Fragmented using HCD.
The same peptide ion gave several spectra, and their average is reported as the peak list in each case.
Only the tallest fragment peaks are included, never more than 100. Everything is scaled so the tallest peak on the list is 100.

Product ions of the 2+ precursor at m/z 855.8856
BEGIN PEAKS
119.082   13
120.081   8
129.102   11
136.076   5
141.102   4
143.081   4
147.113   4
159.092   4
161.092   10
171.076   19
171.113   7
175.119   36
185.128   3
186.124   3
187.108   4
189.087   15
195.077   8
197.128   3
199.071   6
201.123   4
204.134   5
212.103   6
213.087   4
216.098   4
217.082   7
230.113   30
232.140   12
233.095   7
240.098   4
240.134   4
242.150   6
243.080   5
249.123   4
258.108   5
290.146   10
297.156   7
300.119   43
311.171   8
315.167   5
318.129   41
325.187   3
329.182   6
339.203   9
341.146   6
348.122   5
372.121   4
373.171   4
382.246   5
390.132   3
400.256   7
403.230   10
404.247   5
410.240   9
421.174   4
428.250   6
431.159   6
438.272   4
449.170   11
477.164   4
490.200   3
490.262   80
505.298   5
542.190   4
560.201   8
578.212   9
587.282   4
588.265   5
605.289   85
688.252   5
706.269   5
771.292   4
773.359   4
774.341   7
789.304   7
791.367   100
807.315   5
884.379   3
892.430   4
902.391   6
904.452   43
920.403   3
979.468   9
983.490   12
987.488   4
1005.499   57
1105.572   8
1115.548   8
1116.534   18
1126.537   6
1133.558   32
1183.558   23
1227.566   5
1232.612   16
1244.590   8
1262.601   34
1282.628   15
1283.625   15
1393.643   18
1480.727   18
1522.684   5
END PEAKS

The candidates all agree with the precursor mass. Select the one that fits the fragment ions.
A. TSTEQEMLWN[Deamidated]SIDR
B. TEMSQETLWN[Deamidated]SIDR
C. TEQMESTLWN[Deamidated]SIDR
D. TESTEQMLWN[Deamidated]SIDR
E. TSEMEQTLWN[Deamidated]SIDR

Option E, TSEMEQTLWN[Deamidated]SIDR. Counting the matched b and y ions gives 11 for A, 14 for B, 13 for C, 12 for D and 19 for E.

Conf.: firm
Annotation: 175.119 -> y1, 290.146 -> y2, 403.230 -> y3, 490.262 -> y4, 605.289 -> y5, 791.367 -> y6, 904.452 -> y7, 1005.499 -> y8, 1133.558 -> y9, 1262.601 -> y10, 1393.643 -> y11, 1522.684 -> y12, 189.087 -> b2, 318.129 -> b3, 449.170 -> b4, 578.212 -> b5, 706.269 -> b6, 807.315 -> b7, 920.403 -> b8, 587.282 -> y5-H2O, 588.265 -> y5-NH3, 773.359 -> y6-H2O, 774.341 -> y6-NH3, 987.488 -> y8-H2O, 1115.548 -> y9-H2O, 1116.534 -> y9-NH3, 1244.590 -> y10-H2O, 171.076 -> b2-H2O, 300.119 -> b3-H2O, 431.159 -> b4-H2O, 560.201 -> b5-H2O, 789.304 -> b7-H2O, 902.391 -> b8-H2O, 161.092 -> a2, 421.174 -> a4, 199.071 -> int(SE-H2O), 201.123 -> int(SI), 212.103 -> int(QT-H2O), 217.082 -> int(SE), 230.113 -> int(QT), 240.098 -> int(EQ-H2O), 258.108 -> int(EQ), 348.122 -> int(SEM), 372.121 -> int(EME-H2O), 390.132 -> int(EME), 477.164 -> int(SEME), 490.200 -> int(MEQT), 159.092 -> immonium W